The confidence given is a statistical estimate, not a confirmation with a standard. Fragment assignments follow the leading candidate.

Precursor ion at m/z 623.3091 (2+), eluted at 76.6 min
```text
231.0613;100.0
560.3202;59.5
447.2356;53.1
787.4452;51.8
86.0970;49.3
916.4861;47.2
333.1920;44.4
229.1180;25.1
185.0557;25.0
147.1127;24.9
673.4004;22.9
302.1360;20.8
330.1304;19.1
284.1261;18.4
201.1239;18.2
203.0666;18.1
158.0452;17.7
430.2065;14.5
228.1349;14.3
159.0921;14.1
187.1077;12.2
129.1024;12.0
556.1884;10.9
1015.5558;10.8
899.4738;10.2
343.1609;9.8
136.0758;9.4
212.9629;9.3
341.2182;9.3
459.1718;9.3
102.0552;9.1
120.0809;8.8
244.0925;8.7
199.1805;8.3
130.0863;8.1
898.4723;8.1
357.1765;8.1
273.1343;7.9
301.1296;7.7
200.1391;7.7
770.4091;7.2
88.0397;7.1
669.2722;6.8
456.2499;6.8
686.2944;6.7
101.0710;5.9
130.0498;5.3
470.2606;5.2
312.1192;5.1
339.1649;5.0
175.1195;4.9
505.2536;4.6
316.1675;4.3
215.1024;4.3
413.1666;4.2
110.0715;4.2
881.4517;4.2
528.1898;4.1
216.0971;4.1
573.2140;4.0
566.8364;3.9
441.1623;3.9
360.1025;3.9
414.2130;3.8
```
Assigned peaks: y1 +K 147.1127; y2 +W 333.1920; y3 +N 447.2356; y4 +L 560.3202; y5 +I 673.4004; y6 +N 787.4452; y7 +E 916.4861; y8 +V 1015.5558; b2 +N(deam)D 231.0613; b3 +V 330.1304; b4 +E 459.1718; b5 +N 573.2140; b6 +I 686.2944; y1-H2O 129.1024; y1-NH3 130.0863; y2-NH3 316.1675; y3-NH3 430.2065; y7-H2O 898.4723; b3-H2O 312.1192; b4-H2O 441.1623; b5-NH3 556.1884; b6-NH3 669.2722; a1 88.0397; a2 203.0666; a3 302.1360; internal-DV-CO 187.1077; internal-NI-CO 200.1391; internal-VE-CO 201.1239; internal-DV 215.1024; internal-EN-CO 216.0971; internal-NI 228.1349; internal-VE 229.1180; internal-EN 244.0925; internal-NW-CO 273.1343; internal-NW 301.1296; internal-ENI-H2O 339.1649; internal-NIL 341.2182; internal-VEN 343.1609; internal-ENI 357.1765; internal-LNW 414.2130; internal-ENIL 470.2606; L/I immonium 86.0970; E immonium 102.0552; W immonium 159.0921
Possible identities:
- N(deam)DVENILNWK, almost certain, 98%
Modified residues: deamidation on N1
Chemical formula: C55H84N14O19
Calculated mass: 1244.6037 Da
Error: -0.1 ppm
Intensity explained: 83%
Bond coverage: 8 of 9
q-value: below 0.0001
Source protein: Cytoplasmic aconitate hydratase (ACO1, Q0VCU1)
Protein's organism: Bos taurus
Order not fixed by the main ion series: N1-D2

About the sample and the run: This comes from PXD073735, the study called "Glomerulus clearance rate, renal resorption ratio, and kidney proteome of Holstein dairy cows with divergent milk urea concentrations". The sample under study is from Bos taurus. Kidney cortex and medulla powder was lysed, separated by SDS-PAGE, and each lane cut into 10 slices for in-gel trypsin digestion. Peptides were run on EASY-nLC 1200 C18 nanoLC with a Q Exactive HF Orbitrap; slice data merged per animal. Sample conditions: strain: German Holstein; material: kidney cortex and medulla; medium: total mixed ration, 15% crude protein. The digest was prepared with trypsin. Instrument | Q Exactive HF.